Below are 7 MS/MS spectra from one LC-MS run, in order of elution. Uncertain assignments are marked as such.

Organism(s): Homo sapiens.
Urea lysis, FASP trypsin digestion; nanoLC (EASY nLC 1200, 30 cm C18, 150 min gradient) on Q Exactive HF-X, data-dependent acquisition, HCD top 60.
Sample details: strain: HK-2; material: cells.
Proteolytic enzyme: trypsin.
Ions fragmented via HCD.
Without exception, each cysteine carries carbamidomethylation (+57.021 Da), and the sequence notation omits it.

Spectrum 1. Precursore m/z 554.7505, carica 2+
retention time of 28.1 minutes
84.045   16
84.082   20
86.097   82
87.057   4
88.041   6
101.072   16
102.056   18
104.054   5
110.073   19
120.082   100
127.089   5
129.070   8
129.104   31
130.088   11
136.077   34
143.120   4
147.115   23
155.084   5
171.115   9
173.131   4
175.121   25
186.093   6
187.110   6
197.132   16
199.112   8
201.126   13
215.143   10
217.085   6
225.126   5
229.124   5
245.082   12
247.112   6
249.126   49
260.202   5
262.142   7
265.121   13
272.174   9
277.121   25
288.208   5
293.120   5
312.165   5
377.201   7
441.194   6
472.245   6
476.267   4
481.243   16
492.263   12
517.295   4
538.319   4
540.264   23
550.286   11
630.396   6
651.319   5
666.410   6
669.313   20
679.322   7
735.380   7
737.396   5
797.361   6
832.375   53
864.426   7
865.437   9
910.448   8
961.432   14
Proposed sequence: no confident match

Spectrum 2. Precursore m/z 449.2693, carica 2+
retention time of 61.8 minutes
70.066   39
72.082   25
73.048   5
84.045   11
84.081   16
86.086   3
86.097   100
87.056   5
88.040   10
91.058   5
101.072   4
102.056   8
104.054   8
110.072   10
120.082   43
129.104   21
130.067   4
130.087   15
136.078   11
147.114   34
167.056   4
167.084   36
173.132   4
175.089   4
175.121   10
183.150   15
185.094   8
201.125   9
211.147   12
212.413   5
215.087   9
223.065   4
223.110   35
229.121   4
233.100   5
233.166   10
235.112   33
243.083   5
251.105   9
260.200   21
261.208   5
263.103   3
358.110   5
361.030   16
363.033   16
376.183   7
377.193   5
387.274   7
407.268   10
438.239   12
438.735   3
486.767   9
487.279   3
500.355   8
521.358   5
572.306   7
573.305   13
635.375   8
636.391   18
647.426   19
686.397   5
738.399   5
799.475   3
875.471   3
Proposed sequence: SYFLIVR
Assignment confidence: possible, 50%
Lower-ranked matches: another sequence or form (possible, 50%)
Peak identities: 175.12 y1, 387.27 y3, 500.36 y4, 647.43 y5, 251.11 b2, 223.11 a2, 72.08 imm. V, 86.10 imm. L/I, 120.08 imm. F, 136.08 imm. Y

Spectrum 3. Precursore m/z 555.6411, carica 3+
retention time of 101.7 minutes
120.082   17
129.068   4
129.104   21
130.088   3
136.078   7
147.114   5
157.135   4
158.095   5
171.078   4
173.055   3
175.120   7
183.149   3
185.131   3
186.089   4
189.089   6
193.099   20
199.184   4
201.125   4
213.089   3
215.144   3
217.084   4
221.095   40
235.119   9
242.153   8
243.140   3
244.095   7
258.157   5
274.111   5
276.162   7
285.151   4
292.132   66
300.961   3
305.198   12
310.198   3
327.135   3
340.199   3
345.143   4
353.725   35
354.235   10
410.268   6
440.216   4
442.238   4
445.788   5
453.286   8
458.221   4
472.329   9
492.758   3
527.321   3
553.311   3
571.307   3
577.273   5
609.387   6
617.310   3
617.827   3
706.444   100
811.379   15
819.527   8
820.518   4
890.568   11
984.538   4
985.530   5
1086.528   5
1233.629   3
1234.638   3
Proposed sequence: no peptide assigned

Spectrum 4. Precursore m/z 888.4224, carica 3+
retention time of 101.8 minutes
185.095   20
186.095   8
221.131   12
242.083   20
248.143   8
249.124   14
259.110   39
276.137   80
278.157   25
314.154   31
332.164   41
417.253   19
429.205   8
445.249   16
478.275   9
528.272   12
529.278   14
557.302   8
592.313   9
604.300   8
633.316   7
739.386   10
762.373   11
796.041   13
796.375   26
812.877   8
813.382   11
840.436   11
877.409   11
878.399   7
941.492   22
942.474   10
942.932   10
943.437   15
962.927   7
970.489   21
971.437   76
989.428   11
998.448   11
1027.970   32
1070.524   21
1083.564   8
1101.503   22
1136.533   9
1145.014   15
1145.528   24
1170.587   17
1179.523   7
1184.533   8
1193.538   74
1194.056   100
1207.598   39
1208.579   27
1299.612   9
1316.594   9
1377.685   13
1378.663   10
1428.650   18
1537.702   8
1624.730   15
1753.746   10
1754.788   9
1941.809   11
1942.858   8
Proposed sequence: MRSSFSQPNLQESSDTEKTAYEK
Assignment confidence: possible, 40%
Lower-ranked matches: another sequence or form (possible, 60%)
Peak identities: 739.39 y6, 1027.97 y18^2, 1101.50 y19^2, 1145.01 y20^2, 962.93 b17^2, 1136.53 y20-NH3^2, 1179.52 y21-H2O^2

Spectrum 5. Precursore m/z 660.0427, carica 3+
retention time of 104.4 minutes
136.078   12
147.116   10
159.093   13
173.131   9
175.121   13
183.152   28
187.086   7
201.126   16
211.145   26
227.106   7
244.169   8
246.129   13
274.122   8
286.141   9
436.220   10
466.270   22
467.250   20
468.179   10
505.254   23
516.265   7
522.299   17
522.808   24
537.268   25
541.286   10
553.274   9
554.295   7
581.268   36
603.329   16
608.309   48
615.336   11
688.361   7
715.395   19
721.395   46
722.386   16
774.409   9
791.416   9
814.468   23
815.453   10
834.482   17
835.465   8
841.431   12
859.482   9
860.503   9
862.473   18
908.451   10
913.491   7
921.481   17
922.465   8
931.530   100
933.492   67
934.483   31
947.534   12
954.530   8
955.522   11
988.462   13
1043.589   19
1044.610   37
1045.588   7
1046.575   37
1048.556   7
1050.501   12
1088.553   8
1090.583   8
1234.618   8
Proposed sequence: SQDHIPLAALPLLATSSSR picked at isotope +1
Assignment confidence: probable, 90%
Peak identities: 175.12 y1, 436.22 y4, 537.27 y5, 608.31 y6, 721.40 y7, 834.48 y8, 931.53 y9, 466.27 y9^2, 1044.61 y10, 522.81 y10^2, 468.18 b4, 581.27 b5, 791.42 b7, 933.49 b9, 467.25 b9^2, 1046.58 b10, 183.15 int(IP-CO), 211.15 int(IP)

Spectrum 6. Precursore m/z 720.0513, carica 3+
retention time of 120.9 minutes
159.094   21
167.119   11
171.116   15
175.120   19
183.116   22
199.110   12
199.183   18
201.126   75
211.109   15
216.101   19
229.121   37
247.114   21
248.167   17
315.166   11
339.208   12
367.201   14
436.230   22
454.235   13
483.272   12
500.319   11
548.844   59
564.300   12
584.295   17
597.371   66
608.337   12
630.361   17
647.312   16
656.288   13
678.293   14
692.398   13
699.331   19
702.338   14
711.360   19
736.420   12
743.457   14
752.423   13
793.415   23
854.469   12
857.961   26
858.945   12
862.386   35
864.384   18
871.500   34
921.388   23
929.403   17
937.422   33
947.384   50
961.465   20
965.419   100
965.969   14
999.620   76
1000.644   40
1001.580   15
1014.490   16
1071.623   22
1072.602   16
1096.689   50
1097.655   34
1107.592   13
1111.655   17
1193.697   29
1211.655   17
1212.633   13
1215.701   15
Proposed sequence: no peptide assigned

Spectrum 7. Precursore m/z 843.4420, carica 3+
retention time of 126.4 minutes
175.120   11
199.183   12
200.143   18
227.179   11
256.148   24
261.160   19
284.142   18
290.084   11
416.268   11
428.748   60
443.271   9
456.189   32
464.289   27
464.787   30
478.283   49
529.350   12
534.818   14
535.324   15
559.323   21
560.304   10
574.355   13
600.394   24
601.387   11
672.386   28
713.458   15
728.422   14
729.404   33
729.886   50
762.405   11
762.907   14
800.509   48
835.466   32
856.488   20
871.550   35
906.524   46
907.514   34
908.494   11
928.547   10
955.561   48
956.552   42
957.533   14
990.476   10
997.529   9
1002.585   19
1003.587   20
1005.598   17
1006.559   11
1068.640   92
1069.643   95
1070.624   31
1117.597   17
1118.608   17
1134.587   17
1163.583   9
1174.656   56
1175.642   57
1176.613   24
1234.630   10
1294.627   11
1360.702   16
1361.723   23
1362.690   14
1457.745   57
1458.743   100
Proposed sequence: none found